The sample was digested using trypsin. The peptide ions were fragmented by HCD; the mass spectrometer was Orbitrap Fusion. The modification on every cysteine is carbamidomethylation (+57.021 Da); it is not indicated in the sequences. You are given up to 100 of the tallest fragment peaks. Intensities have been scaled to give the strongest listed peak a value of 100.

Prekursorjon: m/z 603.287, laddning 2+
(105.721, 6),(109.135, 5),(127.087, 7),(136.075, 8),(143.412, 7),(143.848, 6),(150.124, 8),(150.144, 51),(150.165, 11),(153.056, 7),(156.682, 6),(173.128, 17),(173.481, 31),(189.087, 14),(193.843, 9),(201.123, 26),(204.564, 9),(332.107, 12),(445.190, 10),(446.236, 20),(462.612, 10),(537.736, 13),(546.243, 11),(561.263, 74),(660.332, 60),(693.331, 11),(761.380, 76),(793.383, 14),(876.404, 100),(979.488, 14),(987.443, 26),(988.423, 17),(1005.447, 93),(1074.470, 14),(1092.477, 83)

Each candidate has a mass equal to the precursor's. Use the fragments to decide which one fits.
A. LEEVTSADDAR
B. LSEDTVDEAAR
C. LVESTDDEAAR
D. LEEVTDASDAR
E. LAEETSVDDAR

B, sequence LSEDTVDEAAR. Per candidate, the matched b and y ions number 1 for A, 10 for B, 3 for C, 1 for D and 1 for E.

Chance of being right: 99%
Fragment annotation: 876.404 y8 | 1005.447 y9 | 1092.477 y10 | 761.380 y7 | 561.263 y5 | 660.332 y6 | 987.443 y9-H2O | 201.123 b2 | 446.236 y4 | 173.128 a2 | 988.423 y9-NH3 | 1074.470 y10-H2O | 537.736 y10-H2O++ | 332.107 internal-SED | 546.243 b5 | 445.190 b4